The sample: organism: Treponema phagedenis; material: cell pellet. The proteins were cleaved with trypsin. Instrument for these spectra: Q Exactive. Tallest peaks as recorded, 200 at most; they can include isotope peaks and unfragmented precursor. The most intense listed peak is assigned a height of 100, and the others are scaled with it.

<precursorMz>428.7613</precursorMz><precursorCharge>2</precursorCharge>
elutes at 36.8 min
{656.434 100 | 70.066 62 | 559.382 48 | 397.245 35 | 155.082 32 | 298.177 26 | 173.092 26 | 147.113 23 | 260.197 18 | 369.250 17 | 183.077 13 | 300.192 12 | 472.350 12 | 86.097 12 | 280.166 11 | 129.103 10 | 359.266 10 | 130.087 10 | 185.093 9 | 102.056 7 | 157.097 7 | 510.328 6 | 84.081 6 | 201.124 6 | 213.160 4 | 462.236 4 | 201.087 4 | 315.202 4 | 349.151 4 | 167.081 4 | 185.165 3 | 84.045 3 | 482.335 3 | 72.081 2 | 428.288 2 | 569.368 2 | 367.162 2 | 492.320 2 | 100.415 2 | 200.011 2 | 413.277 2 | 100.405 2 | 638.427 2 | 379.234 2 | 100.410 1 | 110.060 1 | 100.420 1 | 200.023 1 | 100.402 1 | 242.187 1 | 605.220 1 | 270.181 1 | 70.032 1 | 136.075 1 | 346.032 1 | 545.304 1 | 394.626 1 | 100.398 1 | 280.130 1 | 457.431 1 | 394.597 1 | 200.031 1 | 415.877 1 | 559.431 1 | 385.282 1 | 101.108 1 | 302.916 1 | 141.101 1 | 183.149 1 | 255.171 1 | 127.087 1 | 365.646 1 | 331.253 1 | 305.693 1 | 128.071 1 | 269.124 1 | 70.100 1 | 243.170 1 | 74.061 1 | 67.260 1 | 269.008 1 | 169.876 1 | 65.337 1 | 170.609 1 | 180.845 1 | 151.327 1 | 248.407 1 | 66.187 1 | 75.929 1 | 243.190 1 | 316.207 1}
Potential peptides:
- EAPSLVIK	0.99
Modifications: none
Chemical formula: C39H69N9O12
Calculated monoisotopic mass: 855.5066 Da
Precursor mass error: +1.7 ppm
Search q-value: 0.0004
Protein match: Large ribosomal subunit protein uL10 (rplJ, A0A0B7GYU5)
Protein positions: 106-113
Precursor neutral mass: 855.508 Da
Explained peaks: 656.434 y6, 70.066 imm. P, 559.382 y5, 397.245 internal PSLV, 298.177 internal PSL, 173.092 a2, 147.113 y1, 260.197 y2, 183.077 b2-H2O, 300.192 internal SLV, 472.350 y4, 86.097 imm. L/I, 280.166 internal PSL-H2O, 129.103 y1-H2O, 359.266 y3, 130.087 y1-NH3, 185.093 internal PS, 102.056 a1, 157.097 internal PS-CO, 510.328 internal PSLVI, 84.081 imm. K-NH3, 201.124 internal SL, 213.160 internal LV, 201.087 b2, 167.081 internal PS-H2O, 185.165 internal LV-CO, 84.045 imm. E-H2O, 72.081 imm. V, 367.162 b4-H2O, 413.277 internal SLVI, 638.427 y6-H2O, 242.187 y2-H2O, 280.130 b3-H2O, 101.108 imm. K, 243.170 y2-NH3, 243.190 y2-H2O isotope